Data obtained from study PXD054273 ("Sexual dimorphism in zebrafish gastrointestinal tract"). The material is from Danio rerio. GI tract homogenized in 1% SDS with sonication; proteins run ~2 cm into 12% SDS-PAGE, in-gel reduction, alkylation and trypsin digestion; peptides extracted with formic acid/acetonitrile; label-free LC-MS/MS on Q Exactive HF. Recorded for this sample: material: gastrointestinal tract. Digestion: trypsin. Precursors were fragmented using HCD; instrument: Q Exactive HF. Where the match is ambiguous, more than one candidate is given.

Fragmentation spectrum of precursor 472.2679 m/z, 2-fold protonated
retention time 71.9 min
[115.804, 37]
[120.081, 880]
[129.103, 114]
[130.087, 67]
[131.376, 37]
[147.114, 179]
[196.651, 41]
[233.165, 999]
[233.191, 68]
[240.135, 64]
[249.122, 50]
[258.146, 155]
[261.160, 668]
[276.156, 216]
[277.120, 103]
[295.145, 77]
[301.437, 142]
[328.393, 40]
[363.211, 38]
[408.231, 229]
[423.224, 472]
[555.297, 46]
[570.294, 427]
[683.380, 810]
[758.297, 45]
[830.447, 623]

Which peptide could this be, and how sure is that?
IFLFFEK 99%

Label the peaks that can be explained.
147.114 = y1 +K, 276.156 = y2 +E, 423.224 = y3 +F, 570.294 = y4 +F, 683.380 = y5 +L, 830.447 = y6 +F, 261.160 = b2 +IF, 129.103 = y1-H2O, 130.087 = y1-NH3, 258.146 = y2-H2O, 233.165 = a2, 249.122 = int(FE-CO), 277.120 = int(FE), 295.145 = int(FF), 408.231 = int(FLF), 555.297 = int(FLFF), 120.081 = Imm-F

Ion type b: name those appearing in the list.
b2.

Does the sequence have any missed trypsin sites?
No missed sites.